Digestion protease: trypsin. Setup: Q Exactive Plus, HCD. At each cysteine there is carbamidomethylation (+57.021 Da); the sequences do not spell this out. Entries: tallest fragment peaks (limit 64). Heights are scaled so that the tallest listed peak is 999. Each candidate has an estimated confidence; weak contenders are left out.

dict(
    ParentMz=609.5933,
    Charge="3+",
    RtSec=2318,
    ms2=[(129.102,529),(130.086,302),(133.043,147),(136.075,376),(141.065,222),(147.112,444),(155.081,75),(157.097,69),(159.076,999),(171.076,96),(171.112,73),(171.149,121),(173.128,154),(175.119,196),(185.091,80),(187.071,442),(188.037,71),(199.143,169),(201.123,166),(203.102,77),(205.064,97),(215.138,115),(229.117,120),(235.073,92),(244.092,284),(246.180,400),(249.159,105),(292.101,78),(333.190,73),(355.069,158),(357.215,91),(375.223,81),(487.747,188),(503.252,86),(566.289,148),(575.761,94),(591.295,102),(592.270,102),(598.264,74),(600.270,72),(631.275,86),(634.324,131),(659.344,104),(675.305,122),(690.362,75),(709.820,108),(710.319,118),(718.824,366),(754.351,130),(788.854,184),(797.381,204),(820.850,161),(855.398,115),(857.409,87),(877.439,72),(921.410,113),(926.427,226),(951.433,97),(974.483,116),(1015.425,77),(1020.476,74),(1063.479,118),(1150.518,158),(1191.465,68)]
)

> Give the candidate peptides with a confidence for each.
* DAGM(+15.99)SAQSHEYCVEVK | 99%

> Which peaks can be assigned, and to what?
147.112 is y1; 246.180 is y2; 375.223 is y3; 634.324 is y5; 797.381 is y6; 926.427 is y7; 1063.479 is y8; 1150.518 is y9; 575.761 is y9^2; 675.305 is y11^2; 718.824 is y12^2; 820.850 is y14^2; 187.071 is b2; 244.092 is b3; 129.102 is y1-18; 130.086 is y1-17; 357.215 is y3-18; 631.275 is y10-17^2; 709.820 is y12-18^2; 710.319 is y12-17^2; 788.854 is y14-64^2; 159.076 is a2; 201.123 is VE-28 internal; 205.064 is GM(+15.99) internal; 229.117 is VE internal; 235.073 is M(+15.99)S internal; 133.043 is immonium C(cam); 136.075 is immonium Y
Probably mixed in: TTCTGVEM(+15.99)FR/2 at m/z 609.27, with 175.119 is y1; 203.102 is b2; 598.264 is y4; 754.351 is y6; 855.398 is y7; 1015.425 is y8